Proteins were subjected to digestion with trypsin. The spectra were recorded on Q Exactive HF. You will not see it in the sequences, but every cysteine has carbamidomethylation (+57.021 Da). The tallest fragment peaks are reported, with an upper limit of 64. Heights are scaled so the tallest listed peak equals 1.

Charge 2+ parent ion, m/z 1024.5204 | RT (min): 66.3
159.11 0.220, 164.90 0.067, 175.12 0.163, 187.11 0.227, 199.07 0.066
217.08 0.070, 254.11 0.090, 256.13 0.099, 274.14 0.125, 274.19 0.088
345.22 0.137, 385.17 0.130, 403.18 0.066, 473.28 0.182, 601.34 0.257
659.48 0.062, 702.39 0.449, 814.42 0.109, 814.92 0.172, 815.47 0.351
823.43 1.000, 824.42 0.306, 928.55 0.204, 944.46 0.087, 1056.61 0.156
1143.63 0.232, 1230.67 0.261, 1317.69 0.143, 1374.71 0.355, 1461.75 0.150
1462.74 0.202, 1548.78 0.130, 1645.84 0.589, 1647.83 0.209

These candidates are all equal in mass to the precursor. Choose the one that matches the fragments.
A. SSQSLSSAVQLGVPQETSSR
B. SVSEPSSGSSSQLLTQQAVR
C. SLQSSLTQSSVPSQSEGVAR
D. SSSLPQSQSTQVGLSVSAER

Answer: B

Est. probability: 0.99
Ions assigned:
159.11,a2
175.12,y1
187.11,b2
199.07,internal SE-H2O
217.08,internal SE
256.13,b3-H2O
274.14,b3
274.19,y2
345.22,y3
385.17,b4-H2O
403.18,b4
473.28,y4
601.34,y5
702.39,y6
814.42,y16-H2O 2+
814.92,y16-NH3 2+
815.47,y7
823.43,y16 2+
928.55,y8
1056.61,y9
1143.63,y10
1230.67,y11
1317.69,y12
1374.71,y13
1461.75,y14
1548.78,y15
1645.84,y16